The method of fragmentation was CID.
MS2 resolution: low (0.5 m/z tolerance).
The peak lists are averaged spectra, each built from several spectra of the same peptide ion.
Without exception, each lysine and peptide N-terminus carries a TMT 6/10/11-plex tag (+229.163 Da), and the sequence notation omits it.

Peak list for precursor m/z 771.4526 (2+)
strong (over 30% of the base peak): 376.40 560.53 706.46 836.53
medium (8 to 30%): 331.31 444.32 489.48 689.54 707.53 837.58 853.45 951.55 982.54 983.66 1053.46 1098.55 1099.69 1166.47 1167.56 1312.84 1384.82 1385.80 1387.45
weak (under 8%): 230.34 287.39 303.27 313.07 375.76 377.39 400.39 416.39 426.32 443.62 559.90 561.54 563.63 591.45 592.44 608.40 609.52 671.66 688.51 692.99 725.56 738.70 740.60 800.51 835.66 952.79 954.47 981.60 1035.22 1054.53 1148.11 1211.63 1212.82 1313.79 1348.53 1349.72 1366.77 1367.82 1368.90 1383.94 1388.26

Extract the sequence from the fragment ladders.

The precursor appears at m/z 771.4526 with charge 2+; its neutral mass is 1540.891 Da.

y ladder (C-terminus first), start = water + proton (19.018):
y1 376.40: +357.38 = K(+229.16)
y2 489.48: +113.08 = L/I
y3 560.53: +71.05 = A
y4 689.54: +129.01 = E
y5 836.53: +146.99 = F
y6 951.55: +115.02 = D
y7 1098.55: +147.00 = F
y8 1211.63: +113.08 = L/I
Between the last y ion and the whole peptide (MH+): 330.27 = T with the terminal +229.16

The b series goes from the N-terminus, and its starting value is a proton (1.007):
b1 331.31: +330.30 = T with the terminal +229.16
b2 444.32: +113.01 = L/I
b3 591.45: +147.13 = F
b4 706.46: +115.01 = D
b5 853.45: +146.99 = F
b6 982.54: +129.09 = E
b7 1053.46: +70.92 = A
b8 1166.47: +113.01 = L/I
Subtract the last b ion from the whole peptide (MH+, less water): 357.42 = K(+229.16)

Matched peptide: TIFDFEAIK. Calculated mass: 1540.891 Da. Telling L from I takes more than these masses.

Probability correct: 99%
Peak labels: a1 = 303.27 | b1 = 331.31 | y1 = 376.40 | y1 M+1 = 377.39 | a2 = 416.39 | b2-H2O = 426.32 | b2 = 444.32 | y2 = 489.48 | y3 = 560.53 | y3 M+1 = 561.54 | b3 = 591.45 | b3 M+1 = 592.44 | b4-H2O = 688.51 | y4 = 689.54 | b4 = 706.46 | b4 M+1 = 707.53 | b5-H2O = 835.66 | y5 = 836.53 | y5 M+1 = 837.58 | b5 = 853.45 | y6 = 951.55 | a6 = 954.47 | b6 = 982.54 | b6 M+1 = 983.66 | b7 = 1053.46 | b7 M+1 = 1054.53 | y7 = 1098.55 | y7 M+1 = 1099.69 | b8 = 1166.47 | b8 M+1 = 1167.56 | y8 = 1211.63 | y8 M+1 = 1212.82